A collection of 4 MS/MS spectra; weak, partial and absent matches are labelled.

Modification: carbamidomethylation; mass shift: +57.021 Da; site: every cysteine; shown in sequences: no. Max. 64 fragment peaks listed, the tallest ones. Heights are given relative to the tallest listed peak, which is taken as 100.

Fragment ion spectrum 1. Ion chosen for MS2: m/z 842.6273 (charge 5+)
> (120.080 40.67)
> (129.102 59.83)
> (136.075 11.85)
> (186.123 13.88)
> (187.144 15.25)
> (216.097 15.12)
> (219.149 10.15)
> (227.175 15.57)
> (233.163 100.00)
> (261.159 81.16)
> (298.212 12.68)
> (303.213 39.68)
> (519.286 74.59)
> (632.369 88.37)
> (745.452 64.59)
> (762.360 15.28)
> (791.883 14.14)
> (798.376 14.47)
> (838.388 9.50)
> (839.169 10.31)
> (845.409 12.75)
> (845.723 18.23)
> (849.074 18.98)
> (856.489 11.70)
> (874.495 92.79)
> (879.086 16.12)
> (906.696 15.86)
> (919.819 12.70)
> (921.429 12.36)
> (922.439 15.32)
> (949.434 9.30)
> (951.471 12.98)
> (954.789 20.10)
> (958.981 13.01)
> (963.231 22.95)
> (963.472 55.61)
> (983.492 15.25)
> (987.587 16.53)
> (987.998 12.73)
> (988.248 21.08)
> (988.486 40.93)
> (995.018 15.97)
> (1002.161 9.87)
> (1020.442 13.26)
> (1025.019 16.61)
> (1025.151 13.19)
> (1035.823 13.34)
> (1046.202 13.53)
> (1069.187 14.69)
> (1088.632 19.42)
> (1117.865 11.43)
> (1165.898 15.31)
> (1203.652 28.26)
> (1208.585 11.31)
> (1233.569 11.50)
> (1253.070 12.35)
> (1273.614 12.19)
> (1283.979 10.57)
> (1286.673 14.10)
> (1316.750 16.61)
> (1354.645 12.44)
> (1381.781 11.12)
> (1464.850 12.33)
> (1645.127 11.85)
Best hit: LFVGGIKEDTEEHHLRDYFEEYGKIDTIEIITDRQ
Confidence: possible
Close rivals: none found
Interpreted peaks: y32+++ at 1283.98; b2+ at 261.16; b20++ at 1208.59; b21+++ at 849.07; b22++ at 1354.65; b23+++ at 922.44; a2+ at 233.16; imm F at 120.08; imm Y at 136.08

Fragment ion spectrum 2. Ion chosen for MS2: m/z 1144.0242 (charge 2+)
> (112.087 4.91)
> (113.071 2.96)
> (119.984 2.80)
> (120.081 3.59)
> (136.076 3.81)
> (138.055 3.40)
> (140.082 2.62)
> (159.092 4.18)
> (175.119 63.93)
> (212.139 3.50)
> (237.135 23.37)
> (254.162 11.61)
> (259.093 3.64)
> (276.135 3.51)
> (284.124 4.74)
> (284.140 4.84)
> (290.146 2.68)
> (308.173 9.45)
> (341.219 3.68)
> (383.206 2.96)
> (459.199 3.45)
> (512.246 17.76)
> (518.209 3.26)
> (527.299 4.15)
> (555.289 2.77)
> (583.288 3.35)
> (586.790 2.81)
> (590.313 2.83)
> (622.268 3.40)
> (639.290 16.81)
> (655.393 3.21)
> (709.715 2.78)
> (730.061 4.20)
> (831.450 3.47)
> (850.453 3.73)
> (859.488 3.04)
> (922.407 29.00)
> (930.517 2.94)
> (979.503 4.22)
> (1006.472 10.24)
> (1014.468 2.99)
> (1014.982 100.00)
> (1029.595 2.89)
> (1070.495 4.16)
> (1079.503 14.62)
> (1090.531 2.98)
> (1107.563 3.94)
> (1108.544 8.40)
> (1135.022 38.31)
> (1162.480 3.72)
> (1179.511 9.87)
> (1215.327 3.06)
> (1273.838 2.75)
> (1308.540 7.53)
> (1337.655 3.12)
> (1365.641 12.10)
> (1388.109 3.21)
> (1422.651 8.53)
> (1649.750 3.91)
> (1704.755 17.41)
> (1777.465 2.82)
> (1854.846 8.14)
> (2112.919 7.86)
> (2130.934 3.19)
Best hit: EEPRAPWIEQEGPEYWDR
Confidence: confident
Close rivals: none found
Chemical formula: C103H143N27O33 | Error: -0.1 ppm | From protein: HLA class I histocompatibility antigen, B alpha chain (HLA-B, P01889) | Stretches of unproven order: P3-R4, P6-I8, Q10-E11, P13-E14, Y15-W16
Interpreted peaks: y1+ at 175.12; y2+ at 290.15; y4+ at 639.29; y7+ at 922.41; y9+ at 1179.51; y10+ at 1308.54; y13+ at 1704.76; y16++ at 1014.98; y17++ at 1079.50; b2+ at 259.09; b4+ at 512.25; b5+ at 583.29; b8+ at 979.50; b9+ at 1108.54; b11+ at 1365.64; b12+ at 1422.65; b17+ at 2112.92; y3-NH3+ at 459.20; y4-NH3+ at 622.27; y9-NH3+ at 1162.48; y16-NH3++ at 1006.47; y17-H2O++ at 1070.50; b9-H2O+ at 1090.53; a5+ at 555.29; a11+ at 1337.66; precursor-H2O++ at 1135.02; internal PR at 254.16; internal EGP at 284.12; internal PW at 284.14; internal EPR at 383.21; imm R-NH3 at 112.09; imm Y at 136.08; imm W at 159.09

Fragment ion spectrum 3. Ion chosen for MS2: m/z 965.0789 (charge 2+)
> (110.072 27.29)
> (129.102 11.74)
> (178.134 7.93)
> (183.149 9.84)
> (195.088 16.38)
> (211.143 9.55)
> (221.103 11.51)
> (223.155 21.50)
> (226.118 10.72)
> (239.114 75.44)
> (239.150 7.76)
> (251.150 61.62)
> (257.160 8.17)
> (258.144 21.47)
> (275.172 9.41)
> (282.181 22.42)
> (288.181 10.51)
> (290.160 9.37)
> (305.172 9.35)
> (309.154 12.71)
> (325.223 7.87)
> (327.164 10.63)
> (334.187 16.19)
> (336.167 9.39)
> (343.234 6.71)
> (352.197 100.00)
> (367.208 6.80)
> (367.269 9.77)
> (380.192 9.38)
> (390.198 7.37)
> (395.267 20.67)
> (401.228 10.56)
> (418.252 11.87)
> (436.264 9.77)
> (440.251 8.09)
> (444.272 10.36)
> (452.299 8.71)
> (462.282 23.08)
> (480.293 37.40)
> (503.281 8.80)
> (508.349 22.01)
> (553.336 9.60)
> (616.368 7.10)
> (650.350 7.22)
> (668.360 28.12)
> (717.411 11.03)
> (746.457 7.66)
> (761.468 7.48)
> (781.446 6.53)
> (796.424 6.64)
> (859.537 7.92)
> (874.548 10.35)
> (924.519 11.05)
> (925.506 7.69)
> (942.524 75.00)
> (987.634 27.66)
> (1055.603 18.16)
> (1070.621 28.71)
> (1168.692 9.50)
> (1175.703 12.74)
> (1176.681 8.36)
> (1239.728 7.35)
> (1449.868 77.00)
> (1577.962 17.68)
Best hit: KTHLPLALLPQTLLDQK
Confidence: confident
Close rivals: none found
Chemical formula: C89H153N23O24 | Error: -1.4 ppm | Stretches of unproven order: K1-H3, P5-L6, P10-Q11, Q16-K17
Interpreted peaks: y2+ at 275.17; y3+ at 390.20; y4+ at 503.28; y5+ at 616.37; y6+ at 717.41; y8+ at 942.52; y9+ at 1055.60; y10+ at 1168.69; y11+ at 1239.73; y13+ at 1449.87; b3+ at 367.21; b4+ at 480.29; b7+ at 761.47; b8+ at 874.55; b9+ at 987.63; y1-H2O+ at 129.10; y2-H2O+ at 257.16; y2-NH3+ at 258.14; y8-H2O+ at 924.52; y8-NH3+ at 925.51; b4-H2O+ at 462.28; a4+ at 452.30; internal PLA at 282.18; internal PQT-H2O at 309.15; internal PQT at 327.16; internal THL-H2O at 334.19; internal THL at 352.20; internal LPLA at 395.27; internal LPQT at 440.25; internal PLALL at 508.35; internal PQTLL at 553.34; internal PQTLLD at 668.36; imm H at 110.07

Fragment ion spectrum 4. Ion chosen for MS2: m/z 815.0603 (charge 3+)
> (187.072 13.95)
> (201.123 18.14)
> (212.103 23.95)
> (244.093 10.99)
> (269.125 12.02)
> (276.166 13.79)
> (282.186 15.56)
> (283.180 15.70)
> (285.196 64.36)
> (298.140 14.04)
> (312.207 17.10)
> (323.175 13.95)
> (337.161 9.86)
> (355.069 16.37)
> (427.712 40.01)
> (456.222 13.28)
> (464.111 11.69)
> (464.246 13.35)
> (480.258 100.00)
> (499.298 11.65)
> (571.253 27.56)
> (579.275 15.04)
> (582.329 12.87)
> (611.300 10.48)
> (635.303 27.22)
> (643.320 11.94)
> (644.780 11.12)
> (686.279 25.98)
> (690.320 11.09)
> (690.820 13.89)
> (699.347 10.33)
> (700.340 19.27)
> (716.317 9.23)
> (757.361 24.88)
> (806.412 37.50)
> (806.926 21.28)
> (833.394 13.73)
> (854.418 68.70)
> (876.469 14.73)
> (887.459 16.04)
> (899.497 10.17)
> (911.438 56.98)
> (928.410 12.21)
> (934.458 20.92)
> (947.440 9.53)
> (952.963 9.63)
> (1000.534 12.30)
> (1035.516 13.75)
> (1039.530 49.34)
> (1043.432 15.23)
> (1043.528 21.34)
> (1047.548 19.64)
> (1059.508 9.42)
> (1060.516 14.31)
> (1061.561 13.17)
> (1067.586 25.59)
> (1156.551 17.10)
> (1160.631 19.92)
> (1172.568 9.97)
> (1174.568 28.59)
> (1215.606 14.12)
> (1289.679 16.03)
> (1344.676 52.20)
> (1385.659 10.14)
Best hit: FGGFGGPGGVGGLGGPGGFGPGGYPGGIH
Confidence: probable
Close rivals: none found
Chemical formula: C113H155N31O31 | Error: +3.5 ppm | From protein: Keratin, type II cytoskeletal 2 epidermal (KRT2, P35908) | Stretches of unproven order: F1-V10, P16-G18, P25-H29
Interpreted peaks: y5+ at 480.26; y6+ at 643.32; y7+ at 700.34; y8+ at 757.36; y9+ at 854.42; y9++ at 427.71; y10+ at 911.44; y10++ at 456.22; y14++ at 635.30; b10+ at 833.39; b12+ at 947.44; b13+ at 1060.52; b15+ at 1174.57; b18+ at 1385.66; b9-H2O+ at 716.32; b15-H2O+ at 1156.55; internal GGP at 212.10; internal GGPG at 269.13

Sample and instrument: The sample was prepared from Homo sapiens. MS2 fragmentation method: HCD.